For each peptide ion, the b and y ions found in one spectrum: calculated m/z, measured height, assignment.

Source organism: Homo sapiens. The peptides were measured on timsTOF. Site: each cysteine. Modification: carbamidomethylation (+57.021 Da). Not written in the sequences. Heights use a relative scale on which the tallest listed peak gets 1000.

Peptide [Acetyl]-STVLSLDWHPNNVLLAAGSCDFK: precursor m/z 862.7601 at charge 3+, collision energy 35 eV
231.098 ... 818 b2
294.181 ... 719 y2
330.166 ... 901 b3
443.250 ... 917 b4
530.282 ... 636 b5
541.271 ... 810 y10++
569.239 ... 289 y4
643.366 ... 479 b6
656.271 ... 611 y5
703.839 ... 868 b12++
704.848 ... 760 y13++
713.292 ... 562 y6
753.373 ... 289 b13++
753.375 ... 430 y14++
758.393 ... 579 b7
784.329 ... 529 y7
809.915 ... 1000 b14++
855.367 ... 570 y8
866.457 ... 604 b15++
901.975 ... 471 b16++
914.944 ... 727 y16++
944.472 ... 703 b8
966.005 ... 397 b18++
968.451 ... 744 y9
972.457 ... 893 y17++
1028.999 ... 446 y18++
1072.515 ... 752 y19++
1081.531 ... 413 b9
1081.535 ... 537 y10
1129.057 ... 554 y20++
1178.584 ... 397 b10
1178.591 ... 521 y21++
1180.603 ... 686 y11

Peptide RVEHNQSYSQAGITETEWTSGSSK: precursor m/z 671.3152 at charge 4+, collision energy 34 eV
318.664 ... 183 b5++
321.177 ... 172 y3
378.198 ... 89 y4
382.694 ... 219 b6++
385.219 ... 149 b3
426.210 ... 339 b7++
465.230 ... 245 y5
507.741 ... 162 b8++
522.278 ... 320 b4
551.257 ... 281 b9++
566.278 ... 655 y6
606.773 ... 176 y11++
615.286 ... 432 b10++
636.321 ... 96 b5
650.805 ... 101 b11++
663.315 ... 219 y12++
679.316 ... 1000 b12++
727.344 ... 243 y14++
735.858 ... 275 b13++
752.357 ... 334 y7
764.380 ... 71 b6
786.382 ... 190 b14++
791.373 ... 59 y15++
850.903 ... 179 b15++
851.412 ... 247 b7
881.400 ... 320 y8
901.427 ... 105 b16++
965.948 ... 130 b17++
982.448 ... 176 y9
1014.475 ... 59 b8
1101.507 ... 66 b9
1111.490 ... 83 y10
1149.517 ... 213 y21++
1212.538 ... 52 y11
1300.603 ... 89 b11
1325.622 ... 78 y12
1357.624 ... 117 b12

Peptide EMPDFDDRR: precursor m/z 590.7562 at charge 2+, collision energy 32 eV
331.220 ... 1000 y2
446.247 ... 281 y3
561.274 ... 466 y4
620.238 ... 262 b5
708.342 ... 223 y5
823.369 ... 238 y6
850.292 ... 437 b7
920.422 ... 456 y7
1006.393 ... 398 b8
1051.463 ... 175 y8

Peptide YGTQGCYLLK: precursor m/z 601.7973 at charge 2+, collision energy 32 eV
450.198 ... 662 b4
536.344 ... 254 y4
667.250 ... 677 b6
696.375 ... 400 y5
753.396 ... 846 y6
881.455 ... 354 y7
982.503 ... 1000 y8
1039.524 ... 623 y9